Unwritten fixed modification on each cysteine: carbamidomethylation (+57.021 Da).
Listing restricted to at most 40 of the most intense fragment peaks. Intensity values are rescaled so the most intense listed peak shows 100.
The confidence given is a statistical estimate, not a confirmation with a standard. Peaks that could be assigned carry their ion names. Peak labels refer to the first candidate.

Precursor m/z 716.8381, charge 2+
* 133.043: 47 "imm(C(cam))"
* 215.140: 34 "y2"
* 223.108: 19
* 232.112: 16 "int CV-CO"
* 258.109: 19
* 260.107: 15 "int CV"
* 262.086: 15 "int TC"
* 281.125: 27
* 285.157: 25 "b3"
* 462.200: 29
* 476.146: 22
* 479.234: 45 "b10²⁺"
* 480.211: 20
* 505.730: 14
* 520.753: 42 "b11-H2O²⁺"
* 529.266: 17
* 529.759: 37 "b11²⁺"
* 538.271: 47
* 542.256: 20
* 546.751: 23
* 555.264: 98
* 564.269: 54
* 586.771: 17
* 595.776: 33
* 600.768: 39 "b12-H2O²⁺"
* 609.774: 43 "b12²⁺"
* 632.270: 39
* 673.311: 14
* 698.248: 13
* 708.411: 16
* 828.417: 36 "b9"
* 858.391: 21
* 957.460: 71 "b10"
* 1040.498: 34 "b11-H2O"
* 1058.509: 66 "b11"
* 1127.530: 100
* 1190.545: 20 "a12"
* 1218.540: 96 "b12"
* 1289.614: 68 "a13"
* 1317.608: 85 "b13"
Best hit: VGQGGARMAETCVP (confidence 90%)
Modifications: only the fixed ones
Calculated mass: 1431.6599 Da
Cleavages seen: 6 of 13
Protein's organism: Homo sapiens
Measured neutral mass: 1431.662 Da

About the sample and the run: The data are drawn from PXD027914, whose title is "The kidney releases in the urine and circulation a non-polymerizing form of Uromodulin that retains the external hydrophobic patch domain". Sample origin: Homo sapiens. The sample: method: Orbitrap Fusion Lumos, chymotrypsin digest, EThcD. Proteins were cut into peptides with chymotrypsin. How were the ions fragmented? By HCD.